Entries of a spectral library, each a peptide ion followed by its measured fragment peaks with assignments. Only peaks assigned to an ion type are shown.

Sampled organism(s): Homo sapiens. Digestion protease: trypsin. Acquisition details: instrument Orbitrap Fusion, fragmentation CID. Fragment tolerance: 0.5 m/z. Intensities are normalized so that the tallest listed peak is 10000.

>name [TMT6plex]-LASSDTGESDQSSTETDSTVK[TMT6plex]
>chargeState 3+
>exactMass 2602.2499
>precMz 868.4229
m/z, Int., ion
376.33, 10000, y1
475.36, 5887, y2
576.37, 1797, y3
663.39, 2395, y4
704.43, 5866, b12++
778.49, 2845, y5
789.46, 2250, b14-H2O++
804.30, 1539, b6
853.80, 2849, b15-H2O++
879.37, 3232, y6
913.37, 2477, b16++
970.92, 1899, b17++
1014.42, 3061, b18++
1056.22, 3999, b19-H2O++
1065.01, 1826, b19++
1114.49, 4111, b20++
1320.44, 1955, b11
1407.56, 1579, b12
Chance of being right: 99%